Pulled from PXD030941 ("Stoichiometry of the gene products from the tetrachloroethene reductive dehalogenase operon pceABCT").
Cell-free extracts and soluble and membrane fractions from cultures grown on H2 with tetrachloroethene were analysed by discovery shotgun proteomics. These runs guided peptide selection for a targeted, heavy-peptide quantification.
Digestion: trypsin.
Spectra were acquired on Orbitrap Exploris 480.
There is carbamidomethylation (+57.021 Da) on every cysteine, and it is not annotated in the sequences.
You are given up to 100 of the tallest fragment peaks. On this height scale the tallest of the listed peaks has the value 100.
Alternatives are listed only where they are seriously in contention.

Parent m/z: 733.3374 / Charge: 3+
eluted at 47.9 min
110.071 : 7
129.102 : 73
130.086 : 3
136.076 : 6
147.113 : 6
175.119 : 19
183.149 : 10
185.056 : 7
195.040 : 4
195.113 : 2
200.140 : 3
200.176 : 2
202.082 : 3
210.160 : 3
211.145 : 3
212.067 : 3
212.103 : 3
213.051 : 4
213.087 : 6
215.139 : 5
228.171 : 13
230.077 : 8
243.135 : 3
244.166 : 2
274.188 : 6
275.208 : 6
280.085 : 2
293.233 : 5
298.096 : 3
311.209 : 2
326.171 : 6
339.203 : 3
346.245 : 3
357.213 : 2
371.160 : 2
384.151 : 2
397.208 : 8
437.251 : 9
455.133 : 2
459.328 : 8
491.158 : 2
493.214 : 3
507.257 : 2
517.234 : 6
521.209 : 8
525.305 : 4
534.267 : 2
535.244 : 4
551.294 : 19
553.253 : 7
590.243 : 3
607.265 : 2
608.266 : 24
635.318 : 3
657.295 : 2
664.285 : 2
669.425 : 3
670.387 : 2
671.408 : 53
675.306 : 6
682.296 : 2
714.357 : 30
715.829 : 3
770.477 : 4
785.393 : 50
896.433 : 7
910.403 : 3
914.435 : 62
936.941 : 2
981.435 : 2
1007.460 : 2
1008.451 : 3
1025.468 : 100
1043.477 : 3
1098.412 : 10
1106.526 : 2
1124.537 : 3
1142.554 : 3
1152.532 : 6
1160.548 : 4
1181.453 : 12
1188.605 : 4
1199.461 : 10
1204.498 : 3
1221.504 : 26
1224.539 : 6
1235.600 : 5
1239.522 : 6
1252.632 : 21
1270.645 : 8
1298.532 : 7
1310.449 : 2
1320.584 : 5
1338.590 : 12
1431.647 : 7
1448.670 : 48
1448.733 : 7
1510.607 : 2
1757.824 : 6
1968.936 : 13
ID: DNPNGDHPYDSDTVPDLAKK [0.99]
Modified residues: none
Precursor mass error: -0.9 ppm
Backbone bonds with an ion: 10 of 19
Stretches of unproven order: D1-N2, P3-N4, G5-H7, P8-Y9, D10-T13, P15-D16
Annotation: 110.071 imm(H), 129.102 y_1-H2O, 130.086 y_1-NH3, 136.076 imm(Y), 147.113 y_1, 202.082 a_2, 212.067 b_2-H2O, 213.051 b_2-NH3, 230.077 b_2, 275.208 y_2, 346.245 y_3, 459.328 y_4, 671.408 y_6, 770.477 y_7, 1188.605 y_11, 1310.449 b_12-NH3, 1448.733 y_13, 1757.824 y_16, 1968.936 y_18